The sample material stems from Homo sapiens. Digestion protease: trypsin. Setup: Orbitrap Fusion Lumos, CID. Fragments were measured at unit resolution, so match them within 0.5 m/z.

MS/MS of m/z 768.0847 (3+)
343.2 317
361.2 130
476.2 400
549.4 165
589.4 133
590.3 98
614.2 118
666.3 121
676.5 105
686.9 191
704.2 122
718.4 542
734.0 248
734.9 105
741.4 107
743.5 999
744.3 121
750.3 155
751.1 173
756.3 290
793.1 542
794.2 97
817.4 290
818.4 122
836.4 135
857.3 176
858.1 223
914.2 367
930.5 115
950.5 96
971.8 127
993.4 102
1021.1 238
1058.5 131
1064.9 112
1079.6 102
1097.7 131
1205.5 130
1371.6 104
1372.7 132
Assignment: [+229.1629]-LPPEVANFM[+15.9949]QLVELDVSR, 0.99
Mods: a TMT 6/10/11-plex tag on the N-terminus and oxidation on M9
Chemical formula: C100[13C]4H169N24[15N]O31S
Calculated monoisotopic mass: 2301.2242 Da
Intensity explained: 76%
Bonds covered: 14 of 17
Protein match: Protein scribble homolog (SCRIB, Q14160)
Protein positions: 74-91
Residues the ladder does not order: P2-E4, V5-A6
Labelled peaks:
y3 361.2
y4 476.2
y5 589.4
y6 718.4
y7 817.4
y8 930.5
y9 1058.5
y10 1205.5
y12²⁺ 734.0
b1 343.2
b4 666.3
b6 836.4
b7 950.5
b8 1097.7
b8²⁺ 549.4
b10 1372.7
b10²⁺ 686.9
b11²⁺ 743.5
b12²⁺ 793.1
b13²⁺ 857.3
b14²⁺ 914.2
b16²⁺ 1021.1
b17²⁺ 1064.9
b8-H2O 1079.6
b15²⁺ or y17-H2O²⁺ 971.8
y7 isotope 818.4